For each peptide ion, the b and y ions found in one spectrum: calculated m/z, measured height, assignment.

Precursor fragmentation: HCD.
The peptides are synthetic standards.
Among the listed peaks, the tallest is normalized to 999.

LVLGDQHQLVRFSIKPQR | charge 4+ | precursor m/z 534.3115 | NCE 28
175.1190;11 y1+
200.6188;4 y3++
213.1598;111 b2+
326.2438;4 b3+
400.2303;15 y3+
498.2922;4 b5+
503.6318;7 y12+++
516.3091;11 y8++
546.3180;32 y13+++
565.8433;9 y9++
584.6603;24 y14+++
603.6675;218 y15+++
622.3853;18 y10++
641.3621;999 y16+++
674.3849;112 y17+++
686.4146;31 y11++
754.9440;30 y12++
763.4097;3 b7+
818.9733;8 y13++
875.5098;4 y7+
876.4868;5 y14++
904.9976;15 y15++

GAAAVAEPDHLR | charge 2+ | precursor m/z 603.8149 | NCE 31
129.0659;208 b2+
175.1190;201 y1+
200.1030;412 b3+
271.1401;470 b4+
370.2085;109 b5+
425.2619;113 y3+
441.2456;66 b6+
504.2671;121 y9++
570.2882;87 b7+
637.3416;473 y5+
766.3842;369 y6+
782.3679;93 b9+
837.4213;999 y7+
936.4897;356 y8+
1007.5269;152 y9+

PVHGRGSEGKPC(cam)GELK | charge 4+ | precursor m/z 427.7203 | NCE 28
147.1128;87 y1+
197.1284;96 b2+
260.1969;160 y2+
334.1874;20 b3+
352.1758;102 y6++
368.1966;12 b11+++
410.7067;17 b8++
421.5401;10 b12+++
439.2174;18 b9++
444.7340;25 y8++
446.2609;23 y4+
458.8980;126 y13+++
483.5615;119 b14+++
503.2649;19 b10++
504.5843;999 y14+++
521.2562;44 b15+++
537.6071;299 y15+++
606.2916;23 y5+
687.8433;54 y13++
703.3444;163 y6+
724.8386;17 b14++

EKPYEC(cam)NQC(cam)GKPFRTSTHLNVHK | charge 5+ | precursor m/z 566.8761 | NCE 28
147.1128;501 y1+
258.1448;149 b2+
284.1717;139 y2+
305.6872;229 y5++
479.5967;558 y12+++
497.2831;312 y4+
594.6458;999 y15+++
637.3320;380 y16+++
647.3035;212 b5+
675.3463;328 y17+++
718.8915;765 y12++
728.6898;226 y18+++
771.7040;787 y19+++
816.7109;180 b20+++
826.0585;509 y20+++

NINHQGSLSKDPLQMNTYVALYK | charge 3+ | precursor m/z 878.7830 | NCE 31
147.1128;699 y1+
228.1343;564 b2+
310.1761;999 y2+
423.2602;477 y3+
479.2361;364 b4+
494.2973;606 y4+
593.3657;197 y5+
597.7968;703 b11++
607.2947;647 b5+
646.3231;180 b12++
664.3162;185 b6+
702.8651;205 b13++
720.8814;436 y12++
751.3482;419 b7+
766.8944;354 b14++
832.4147;163 b15++
857.4767;389 y7+
864.4323;446 b8+
889.4362;194 b16++
939.9600;364 b17++
951.4643;456 b9+
971.5197;557 y8+
1014.5272;284 y18++
1021.4916;392 b18++
1071.0259;220 b19++
1102.5602;708 y9+
1106.5444;368 b20++
1194.5862;559 b11+
1230.6188;624 y10+
1343.7028;178 y11+
1440.7555;748 y12+

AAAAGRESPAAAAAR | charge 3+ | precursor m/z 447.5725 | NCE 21
143.0815;197 b2+
175.1190;5 y1+
194.6188;8 y4++
214.1186;73 b3+
230.1373;19 y5++
246.1561;10 y2+
285.1557;21 b4+
314.1823;99 y7++
317.1932;52 y3+
357.6801;25 b8++
388.2303;90 y4+
406.2065;60 b9++
441.7250;70 b10++
459.2674;123 y5+
477.2436;35 b11++
500.2701;7 y10++
512.7621;12 b12++
528.7809;199 y11++
530.3045;46 y6+
548.2807;1 b13++
564.2994;330 y12++
599.8180;999 y13++
627.3573;44 y7+
635.3365;99 y14++
714.3529;59 b8+
811.4057;10 b9+
843.4319;2 y9+
882.4428;17 b10+
953.4799;4 b11+
1024.5171;1 b12+

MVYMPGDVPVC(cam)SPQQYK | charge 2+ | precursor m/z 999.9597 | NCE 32
147.1128;41 y1+
231.1162;799 b2+
394.1795;792 b3+
438.2347;50 y3+
525.2200;34 b4+
553.7686;39 y9++
663.3461;369 y5+
737.8534;115 y13++
750.3781;187 y6+
794.3212;36 b7+
893.3896;43 b8+
910.4088;204 y7+
1009.4772;81 y8+
1089.5107;32 b10+
1106.5299;999 y9+
1205.5983;121 y10+
1320.6252;42 y11+
1474.6995;589 y13+
1605.7400;44 y14+

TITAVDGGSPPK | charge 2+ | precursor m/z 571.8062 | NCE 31
147.1128;152 y1+
215.1390;446 b2+
244.1656;80 y2+
316.1867;100 b3+
341.2183;427 y3+
485.2718;44 y5+
542.2933;177 y6+
657.3203;335 y7+
756.3887;379 y8+
827.4258;253 y9+
928.4734;999 y10+

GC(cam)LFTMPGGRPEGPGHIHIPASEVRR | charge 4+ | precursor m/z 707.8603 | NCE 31
175.1190;191 y1+
218.0594;394 b2+
331.1435;154 b3+
407.7301;58 y7++
464.2722;35 y8++
478.2119;31 b4+
532.8016;83 y9++
579.2595;29 b5+
672.3295;39 b19+++
674.6962;35 y19+++
707.0471;999 y20+++
750.7273;275 y21+++
763.4210;51 y14++
784.4099;691 y22+++
814.4530;280 y7+
833.4326;756 y23+++
871.1273;379 y24+++
876.4686;99 y16++

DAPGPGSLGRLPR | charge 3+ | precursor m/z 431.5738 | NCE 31
175.1190;27 y1+
187.0713;59 b2+
272.1717;18 y2+
284.1241;2 b3+
299.6928;3 y5++
341.1456;3 b4+
356.2348;6 y6++
385.2558;10 y3+
399.7509;14 y7++
428.2616;83 y8++
476.7880;581 y9++
505.2987;999 y10++
553.8251;625 y11++
589.3436;24 y12++
598.3784;4 y5+
855.5159;3 y8+

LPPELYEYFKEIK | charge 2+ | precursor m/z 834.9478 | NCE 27
147.1128;22 y1+
211.1441;178 b2+
260.1969;53 y2+
308.1969;5 b3+
389.2395;20 y3+
437.2395;35 b4+
517.3344;11 y4+
550.3235;44 b5+
616.8317;5 y9++
664.4028;16 y5+
681.3530;10 y10++
705.3530;32 b11++
713.3868;16 b6+
729.8794;193 y11++
761.8950;13 b12++
778.4058;999 y12++
827.4662;32 y6+
842.4294;11 b7+
956.5088;32 y7+
1005.4928;8 b8+
1119.5721;67 y8+
1152.5612;9 b9+
1232.6561;31 y9+
1280.6561;5 b10+
1361.6987;13 y10+
1409.6987;24 b11+
1458.7515;274 y11+
1522.7828;7 b12+
1555.8043;4 y12+

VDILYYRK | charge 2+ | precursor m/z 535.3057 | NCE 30
147.1128;109 y1+
215.1026;323 b2+
303.2139;30 y2+
315.1739;25 y4++
328.1867;366 b3+
371.7159;98 y5++
428.2580;402 y6++
441.2708;49 b4+
466.2773;226 y3+
485.7715;229 y7++
629.3406;999 y4+
742.4246;962 y5+
855.5087;395 y6+
923.4985;13 b7+
970.5356;346 y7+

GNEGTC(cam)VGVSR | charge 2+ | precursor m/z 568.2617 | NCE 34
172.0717;476 b2+
175.1190;122 y1+
262.1510;338 y2+
301.1143;70 b3+
361.2194;85 y3+
418.2408;999 y4+
459.1834;13 b5+
517.3093;501 y5+
677.3399;667 y6+
778.3876;311 y7+
835.4091;993 y8+
964.4517;302 y9+

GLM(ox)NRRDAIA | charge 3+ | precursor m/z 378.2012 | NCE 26
171.1128;37 b2+
203.1390;7 y2+
318.1482;4 b3+
372.7003;7 b6++
408.2278;44 y7++
430.2138;656 b7++
465.7323;999 b8++
481.7455;400 y8++
522.2744;365 b9++
538.2875;15 y9++
545.3042;2 y5+
930.4574;4 b8+